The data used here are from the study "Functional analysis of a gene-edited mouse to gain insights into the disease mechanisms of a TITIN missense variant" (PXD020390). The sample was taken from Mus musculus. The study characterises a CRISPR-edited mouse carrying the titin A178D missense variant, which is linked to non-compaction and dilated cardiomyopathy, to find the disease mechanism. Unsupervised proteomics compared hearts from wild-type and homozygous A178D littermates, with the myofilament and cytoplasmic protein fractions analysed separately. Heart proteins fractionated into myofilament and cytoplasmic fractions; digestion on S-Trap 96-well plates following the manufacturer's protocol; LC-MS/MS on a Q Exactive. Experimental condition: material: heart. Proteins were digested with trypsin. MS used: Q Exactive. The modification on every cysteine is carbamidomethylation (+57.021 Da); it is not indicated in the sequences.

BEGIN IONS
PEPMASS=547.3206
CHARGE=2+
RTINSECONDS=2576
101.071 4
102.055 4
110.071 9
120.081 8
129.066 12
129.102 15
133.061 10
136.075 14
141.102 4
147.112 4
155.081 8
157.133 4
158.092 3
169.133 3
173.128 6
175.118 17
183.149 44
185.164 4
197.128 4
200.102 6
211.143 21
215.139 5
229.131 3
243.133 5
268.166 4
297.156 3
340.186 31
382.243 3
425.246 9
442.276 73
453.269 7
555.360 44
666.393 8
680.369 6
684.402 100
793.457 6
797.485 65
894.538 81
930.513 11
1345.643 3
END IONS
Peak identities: 684.402 y6 | 894.538 y8 | 442.276 y4 | 797.485 y7 | 183.149 int PL-CO | 555.360 y5 | 340.186 int PLE | 211.143 int PL | 175.118 y1 | 129.066 b2 | 425.246 y4-NH3 | 666.393 y6-H2O | 453.269 int PLEI | 200.102 b3 | 215.139 int LE-CO | 243.133 int LE | 101.071 a2 | 197.128 int PV | 102.055 Imm-E | 268.166 int PVA | 158.092 y1-NH3 | 297.156 b4 | 169.133 int PV-CO | 229.131 y2-NH3
Sequence: AGAPLEIPVAR
Certainty: confident
Precursor error: -2.3 ppm
Matched intensity: 83%
From protein: Striated muscle-specific serine/threonine-protein kinase (Speg, Q62407)
Residues: 2150-2160